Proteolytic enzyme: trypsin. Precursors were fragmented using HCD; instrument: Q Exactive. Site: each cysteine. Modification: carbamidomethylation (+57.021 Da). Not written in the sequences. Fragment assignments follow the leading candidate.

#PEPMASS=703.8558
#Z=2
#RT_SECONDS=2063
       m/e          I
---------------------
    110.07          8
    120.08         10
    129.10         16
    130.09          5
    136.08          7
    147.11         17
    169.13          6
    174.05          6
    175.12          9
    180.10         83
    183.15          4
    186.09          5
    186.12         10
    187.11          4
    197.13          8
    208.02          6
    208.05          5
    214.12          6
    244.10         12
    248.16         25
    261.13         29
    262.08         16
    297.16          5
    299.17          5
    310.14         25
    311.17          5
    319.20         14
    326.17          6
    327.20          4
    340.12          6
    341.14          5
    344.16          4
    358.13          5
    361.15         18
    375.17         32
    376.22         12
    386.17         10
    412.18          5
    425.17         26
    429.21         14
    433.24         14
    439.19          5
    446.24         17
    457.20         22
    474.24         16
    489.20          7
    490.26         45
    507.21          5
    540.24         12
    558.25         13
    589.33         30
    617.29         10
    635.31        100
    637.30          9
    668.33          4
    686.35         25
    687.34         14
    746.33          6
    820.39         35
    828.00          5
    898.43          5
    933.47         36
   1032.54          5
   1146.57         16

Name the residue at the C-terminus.
Lysine, i.e. K.

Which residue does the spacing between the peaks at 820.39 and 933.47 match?
The step is 113.08; leucine or isoleucine (L/I) has residue mass 113.08 and matches it.

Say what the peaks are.
  147.11 y1 +K
  310.14 y2 +M(+31.99)
  425.17 y3 +D
  635.31 y5 +PI
  820.39 y7 +GQ
  933.47 y8 +L
  1032.54 y9 +V
  1146.57 y10 +N
  261.13 b2 +IM(+15.99)
  375.17 b3 +N
  474.24 b4 +V
  129.10 y1-H2O
  130.09 y1-NH3
  617.29 y5-H2O
  197.13 b2-CH4SO
  311.17 b3-CH4SO
  446.24 a4
  299.17 int(LGQ)
  326.17 int(PID)
  327.20 int(NVL)
  361.15 int(M(+15.99)NV)
  489.20 int(PIDM(+31.99))

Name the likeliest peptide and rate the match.
IM(+15.99)NVLGQPIDM(+31.99)K - fairly confident, 90%

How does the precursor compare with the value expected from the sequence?
The calculated m/z comes out at 703.8545, for an error of +1.8 ppm.

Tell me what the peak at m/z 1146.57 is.
Ion: y10. m/z: 1146.57. Corresponds to the last 10 residues (NVLGQPIDMK), charge 1+.

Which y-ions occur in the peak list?
y1, y2, y3, y5, y7, y8, y9 and y10.